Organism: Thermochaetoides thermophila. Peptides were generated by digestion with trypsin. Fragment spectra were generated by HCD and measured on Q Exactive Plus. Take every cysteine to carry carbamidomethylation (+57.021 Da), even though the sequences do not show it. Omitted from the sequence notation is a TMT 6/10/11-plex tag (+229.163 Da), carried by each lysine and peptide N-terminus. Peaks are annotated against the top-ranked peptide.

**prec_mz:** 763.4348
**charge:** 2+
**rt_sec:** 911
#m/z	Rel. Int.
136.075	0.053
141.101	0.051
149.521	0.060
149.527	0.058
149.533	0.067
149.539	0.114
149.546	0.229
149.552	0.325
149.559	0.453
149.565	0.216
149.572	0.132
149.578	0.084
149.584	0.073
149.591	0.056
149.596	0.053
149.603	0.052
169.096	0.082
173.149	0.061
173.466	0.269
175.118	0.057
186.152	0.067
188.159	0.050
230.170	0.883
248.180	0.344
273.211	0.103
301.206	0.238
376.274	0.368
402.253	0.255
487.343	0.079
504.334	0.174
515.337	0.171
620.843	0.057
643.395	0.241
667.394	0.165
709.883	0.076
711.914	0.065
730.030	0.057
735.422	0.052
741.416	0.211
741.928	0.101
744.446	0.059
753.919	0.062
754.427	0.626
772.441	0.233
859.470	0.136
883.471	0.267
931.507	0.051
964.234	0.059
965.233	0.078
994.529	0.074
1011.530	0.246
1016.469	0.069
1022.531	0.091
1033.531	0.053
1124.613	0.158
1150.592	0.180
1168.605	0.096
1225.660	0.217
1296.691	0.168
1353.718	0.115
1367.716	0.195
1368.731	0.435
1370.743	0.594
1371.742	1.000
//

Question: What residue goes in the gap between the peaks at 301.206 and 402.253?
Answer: The spacing of 101.047 matches threonine (T), whose residue mass is 101.048.

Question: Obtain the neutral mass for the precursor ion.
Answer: Take the m/z, subtract 1.00728, multiply what remains by 2, and you get 1524.855 Da.

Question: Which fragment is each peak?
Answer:
376.274 → y1+
504.334 → y2+
667.394 → y3+
754.427 → y4+
883.471 → y5+
1011.530 → y6+
1124.613 → y7+
1225.660 → y8+
301.206 → b1+
402.253 → b2+
515.337 → b3+
643.395 → b4+
772.441 → b5+
859.470 → b6+
1022.531 → b7+
1150.592 → b8+
273.211 → a1+
487.343 → a3+
744.446 → a5+
136.075 → imm. Y
230.170 → whole tag

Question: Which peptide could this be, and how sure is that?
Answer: ATLQESYQK (confidence 0.99)

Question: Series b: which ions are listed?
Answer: b1, b2, b3, b4, b5, b6, b7 and b8.